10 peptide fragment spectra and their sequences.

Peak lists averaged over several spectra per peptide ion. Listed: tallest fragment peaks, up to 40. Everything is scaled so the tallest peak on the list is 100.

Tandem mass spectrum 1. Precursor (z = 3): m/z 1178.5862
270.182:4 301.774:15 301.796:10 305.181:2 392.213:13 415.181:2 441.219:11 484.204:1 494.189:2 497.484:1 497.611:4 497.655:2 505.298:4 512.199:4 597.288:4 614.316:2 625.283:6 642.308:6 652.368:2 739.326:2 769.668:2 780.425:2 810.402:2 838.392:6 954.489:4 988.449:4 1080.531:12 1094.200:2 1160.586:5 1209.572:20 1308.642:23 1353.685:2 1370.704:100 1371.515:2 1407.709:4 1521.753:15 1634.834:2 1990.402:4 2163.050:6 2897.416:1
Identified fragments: 305.18 y3+; 392.21 y4+; 505.30 y5+; 652.37 y6+; 780.43 y7+; 1080.53 y10+; 1209.57 y11+; 1308.64 y12+; 1407.71 y13+; 1521.75 y14+; 1634.83 y15+; 2163.05 y20+; 1353.69 b12-H2O+; 415.18 internal LGED
Assignment: AAHC[Carbamidomethyl]YKSGIQVRLGEDNINVVEGNEQFISASK
P(correct): 0.90
PTMs: carbamidomethylation on C4; Theoretical neutral mass: 3532.7369 Da; Explained intensity: 34%

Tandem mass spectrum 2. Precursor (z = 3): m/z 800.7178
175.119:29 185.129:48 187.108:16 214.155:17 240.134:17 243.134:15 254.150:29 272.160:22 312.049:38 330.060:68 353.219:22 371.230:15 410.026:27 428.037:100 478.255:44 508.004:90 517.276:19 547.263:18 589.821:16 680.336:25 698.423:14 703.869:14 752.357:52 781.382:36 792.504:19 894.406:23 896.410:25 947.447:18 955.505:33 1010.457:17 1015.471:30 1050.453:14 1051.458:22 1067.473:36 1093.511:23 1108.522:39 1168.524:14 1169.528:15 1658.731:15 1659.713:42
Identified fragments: 175.12 y1+; 517.28 y4+; 680.34 y5+; 781.38 y6+; 896.41 y7+; 1169.53 y10+; 1659.71 y14+; 894.41 y15++; 1015.47 y17++; 1108.52 y19++; 185.13 b2+; 272.16 b3+; 371.23 b4+; 1050.45 y9-H2O+; 1051.46 y9-NH3+; 254.15 b3-H2O+; 353.22 b4-H2O+
Assignment: ALSVLEKPMDFTGN[Deamidated]DTYNLDR
P(correct): 0.99
PTMs: deamidation on N14; Theoretical neutral mass: 2399.1315 Da; Explained intensity: 39%

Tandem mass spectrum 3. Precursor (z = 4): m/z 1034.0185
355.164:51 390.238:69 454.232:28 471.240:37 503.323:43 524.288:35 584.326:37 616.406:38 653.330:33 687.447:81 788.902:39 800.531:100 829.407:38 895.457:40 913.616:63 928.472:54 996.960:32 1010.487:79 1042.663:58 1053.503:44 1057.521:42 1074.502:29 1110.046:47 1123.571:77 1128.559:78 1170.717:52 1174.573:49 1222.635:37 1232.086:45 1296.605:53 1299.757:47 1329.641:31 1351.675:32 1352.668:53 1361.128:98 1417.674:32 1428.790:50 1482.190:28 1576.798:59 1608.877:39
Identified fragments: 390.24 y3+; 503.32 y4+; 616.41 y5+; 687.45 y6+; 800.53 y7+; 913.62 y8+; 1042.66 y9+; 1170.72 y10+; 1299.76 y11+; 996.96 b18++; 1053.50 b19++; 1110.05 b20++; 1174.57 b21++; 1232.09 b22++; 1296.61 b23++; 1361.13 b24++; 1417.67 b25++; 1482.19 b26++
Assignment: AGETFGEEKEAIFEGHIM[Oxidation]LLEDEELEQEIIALIKDK
P(correct): 0.90
PTMs: oxidation on M18; Theoretical neutral mass: 4132.0450 Da; Explained intensity: 50%

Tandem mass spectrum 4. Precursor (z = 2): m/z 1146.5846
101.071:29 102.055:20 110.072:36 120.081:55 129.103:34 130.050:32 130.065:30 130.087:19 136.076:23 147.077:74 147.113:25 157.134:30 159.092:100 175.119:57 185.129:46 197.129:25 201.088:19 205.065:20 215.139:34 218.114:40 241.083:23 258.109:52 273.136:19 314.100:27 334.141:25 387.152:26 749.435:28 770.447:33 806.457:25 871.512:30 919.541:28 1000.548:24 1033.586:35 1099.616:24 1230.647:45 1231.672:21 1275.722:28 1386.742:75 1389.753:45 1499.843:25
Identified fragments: 147.08 y1+; 218.11 y2+; 185.13 b2+; 749.44 b7+; 806.46 b8+; 919.54 b9+; 1033.59 b10+; 1275.72 b12+; 1389.75 b13+; 130.05 y1-NH3+; 201.09 y2-NH3+; 157.13 a2+; 197.13 internal LT-H2O; 215.14 internal LT; 258.11 internal QE; 387.15 internal QEE; 101.07 immonium Q; 102.06 immonium E; 110.07 immonium H; 159.09 immonium W
Assignment: ALLTNVHGLNLENWQEELAQ
P(correct): 0.90
PTMs: none; Theoretical neutral mass: 2291.1546 Da; Explained intensity: 54%

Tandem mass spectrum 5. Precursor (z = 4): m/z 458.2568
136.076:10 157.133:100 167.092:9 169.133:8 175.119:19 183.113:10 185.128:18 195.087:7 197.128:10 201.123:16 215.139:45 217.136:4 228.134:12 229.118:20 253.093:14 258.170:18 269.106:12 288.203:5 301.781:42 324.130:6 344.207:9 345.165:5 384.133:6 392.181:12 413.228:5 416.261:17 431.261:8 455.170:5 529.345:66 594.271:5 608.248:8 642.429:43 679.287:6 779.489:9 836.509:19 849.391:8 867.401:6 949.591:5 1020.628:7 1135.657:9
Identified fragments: 175.12 y1+; 288.20 y2+; 416.26 y3+; 529.35 y4+; 642.43 y5+; 779.49 y6+; 836.51 y7+; 949.59 y8+; 1020.63 y9+; 1135.66 y10+; 185.13 b2+; 157.13 a2+; 167.09 internal GH-CO; 195.09 internal GH; 253.09 internal HD; 269.11 internal MH; 324.13 internal HDA; 384.13 internal MHD; 455.17 internal MHDA
Assignment: AIELMHDAIGHILQLR
P(correct): 0.99
PTMs: none; Theoretical neutral mass: 1828.9982 Da; Explained intensity: 58%

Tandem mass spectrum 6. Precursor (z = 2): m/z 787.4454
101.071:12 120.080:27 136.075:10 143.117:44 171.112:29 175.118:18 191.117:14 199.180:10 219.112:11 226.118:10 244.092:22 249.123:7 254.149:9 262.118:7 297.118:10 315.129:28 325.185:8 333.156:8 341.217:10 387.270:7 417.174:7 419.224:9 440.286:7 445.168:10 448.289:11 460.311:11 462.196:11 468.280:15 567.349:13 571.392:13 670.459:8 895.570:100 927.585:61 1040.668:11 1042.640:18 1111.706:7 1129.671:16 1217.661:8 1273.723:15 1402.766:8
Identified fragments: 460.31 y4+; 927.59 y9+; 1040.67 y10+; 1111.71 y11+; 219.11 b2+; 445.17 b4-H2O+; 191.12 a2+; 468.28 internal PLTGV; 567.35 internal PLTGVV; 120.08 immonium F
Assignment: AFN[Deamidated]EALPLTGVVLTK
P(correct): 0.90
PTMs: deamidation on N3; Theoretical neutral mass: 1572.8763 Da; Explained intensity: 27%

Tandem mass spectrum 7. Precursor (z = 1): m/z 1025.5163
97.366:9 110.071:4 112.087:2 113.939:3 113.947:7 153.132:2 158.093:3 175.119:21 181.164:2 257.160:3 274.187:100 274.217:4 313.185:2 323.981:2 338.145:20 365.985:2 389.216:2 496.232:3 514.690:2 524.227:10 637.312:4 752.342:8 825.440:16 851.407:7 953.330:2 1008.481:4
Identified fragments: 175.12 y1+; 274.19 y2+; 389.22 y3+; 825.44 y6+; 338.15 b3+; 524.23 b4+; 637.31 b5+; 752.34 b6+; 851.41 b7+; 496.23 a4+; 110.07 immonium H; 112.09 immonium R-NH3
Assignment: AEHWIDVR
P(correct): 0.99
PTMs: none; Theoretical neutral mass: 1024.5090 Da; Explained intensity: 82%

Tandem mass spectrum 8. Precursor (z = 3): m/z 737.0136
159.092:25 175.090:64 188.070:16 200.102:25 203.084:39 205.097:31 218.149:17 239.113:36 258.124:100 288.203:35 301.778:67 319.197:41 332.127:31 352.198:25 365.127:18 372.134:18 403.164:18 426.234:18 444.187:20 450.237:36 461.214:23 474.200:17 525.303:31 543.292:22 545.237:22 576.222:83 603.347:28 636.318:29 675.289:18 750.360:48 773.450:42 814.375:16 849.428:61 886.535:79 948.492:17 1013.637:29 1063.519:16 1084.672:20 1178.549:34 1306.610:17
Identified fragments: 218.15 y2+; 319.20 y3+; 450.24 y4+; 636.32 y5+; 750.36 y6+; 849.43 y7+; 948.49 y8+; 1063.52 y9+; 1178.55 y10+; 1306.61 y11+; 203.08 b2+; 332.13 b3+; 403.16 b4+; 474.20 b5+; 545.24 b6+; 814.38 b9-H2O+; 175.09 a2+; 200.10 internal AQ; 159.09 immonium W
Assignment: AMEAAASSLAQDDVVNWMTAK
P(correct): 0.99
PTMs: none; Theoretical neutral mass: 2208.0191 Da; Explained intensity: 43%

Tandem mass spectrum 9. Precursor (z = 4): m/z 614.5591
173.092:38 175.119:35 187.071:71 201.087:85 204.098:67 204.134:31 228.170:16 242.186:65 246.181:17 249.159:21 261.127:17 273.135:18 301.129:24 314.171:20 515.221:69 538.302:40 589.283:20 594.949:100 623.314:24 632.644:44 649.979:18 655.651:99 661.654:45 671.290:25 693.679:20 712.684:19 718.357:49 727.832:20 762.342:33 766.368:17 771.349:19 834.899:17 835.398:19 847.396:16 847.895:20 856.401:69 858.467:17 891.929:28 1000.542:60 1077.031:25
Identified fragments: 204.10 y2+; 201.09 b2+; 314.17 b3+; 766.37 b14++; 834.90 b15++; 594.95 b16+++; 632.64 b17+++; 661.65 b18+++; 1077.03 b20++; 718.36 b20+++; 187.07 y2-NH3+; 835.40 y16-NH3++; 173.09 a2+; 242.19 internal LK
Assignment: AELKPETQTGMHAHHNLSLGVAN
P(correct): 0.90
PTMs: none; Theoretical neutral mass: 2454.2074 Da; Explained intensity: 45%

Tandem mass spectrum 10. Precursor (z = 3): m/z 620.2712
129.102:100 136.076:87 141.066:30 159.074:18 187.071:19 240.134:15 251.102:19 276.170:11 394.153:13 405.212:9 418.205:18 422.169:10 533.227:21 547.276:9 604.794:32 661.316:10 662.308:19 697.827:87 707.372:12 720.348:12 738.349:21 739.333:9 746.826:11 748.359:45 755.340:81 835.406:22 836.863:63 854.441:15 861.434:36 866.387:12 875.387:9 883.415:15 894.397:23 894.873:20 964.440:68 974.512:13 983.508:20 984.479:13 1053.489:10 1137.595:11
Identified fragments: 394.15 y3+; 738.35 y6+; 866.39 y7+; 604.79 y9++; 662.31 y10++; 697.83 y11++; 755.34 y12++; 836.86 y13++; 894.40 y14++; 187.07 b2+; 533.23 y4-NH3+; 720.35 y6-H2O+; 746.83 y12-NH3++; 159.07 a2+; 136.08 immonium Y
Assignment: ADYDADRWQSTRPYD
P(correct): 0.99
PTMs: none; Theoretical neutral mass: 1857.7918 Da; Explained intensity: 49%

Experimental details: The analysed material came from Escherichia coli. The fragmentation method was HCD.